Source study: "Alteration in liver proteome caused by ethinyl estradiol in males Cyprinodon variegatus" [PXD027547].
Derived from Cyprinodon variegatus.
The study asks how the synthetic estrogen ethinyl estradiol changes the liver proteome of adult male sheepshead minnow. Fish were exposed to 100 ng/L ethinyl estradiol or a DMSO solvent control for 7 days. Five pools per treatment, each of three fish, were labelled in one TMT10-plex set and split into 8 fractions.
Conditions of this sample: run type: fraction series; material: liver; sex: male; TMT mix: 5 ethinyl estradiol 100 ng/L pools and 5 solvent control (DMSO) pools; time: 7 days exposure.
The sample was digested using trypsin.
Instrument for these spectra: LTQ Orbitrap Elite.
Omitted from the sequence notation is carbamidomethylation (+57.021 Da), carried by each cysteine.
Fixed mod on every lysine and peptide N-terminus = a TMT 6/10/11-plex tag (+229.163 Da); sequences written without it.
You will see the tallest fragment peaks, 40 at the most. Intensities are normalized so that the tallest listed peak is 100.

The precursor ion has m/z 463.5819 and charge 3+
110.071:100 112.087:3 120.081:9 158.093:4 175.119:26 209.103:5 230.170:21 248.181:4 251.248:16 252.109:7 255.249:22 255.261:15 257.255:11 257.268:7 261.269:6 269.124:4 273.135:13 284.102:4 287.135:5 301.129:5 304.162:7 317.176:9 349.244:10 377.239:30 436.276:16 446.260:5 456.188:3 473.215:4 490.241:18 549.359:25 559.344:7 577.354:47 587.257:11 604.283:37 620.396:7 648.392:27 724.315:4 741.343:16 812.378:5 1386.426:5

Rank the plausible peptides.
FSLAHNWER
Certainty: 99%

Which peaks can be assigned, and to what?
immonium H: 110.071
immonium R-NH3: 112.087
immonium F: 120.081
y1-NH3: 158.093
y1: 175.119
internal AH: 209.103
cleaved tag: 230.170
internal HN: 252.109
internal NW-CO: 273.135
y2-NH3: 287.135
internal NW: 301.129
y2: 304.162
a1: 349.244
b1: 377.239
a2: 436.276
b2-H2O: 446.260
y3-NH3: 473.215
y3: 490.241
a3: 549.359
b3-H2O: 559.344
b3: 577.354
y4-NH3: 587.257
y4: 604.283
a4: 620.396
b4: 648.392
y5-NH3: 724.315
y5: 741.343
y6: 812.378

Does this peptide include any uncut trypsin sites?
No missed cleavages.

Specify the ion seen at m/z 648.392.
m/z 648.392: b4, the first 4 residues (FSLA), charge 1+.

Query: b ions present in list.
b1, b3 and b4.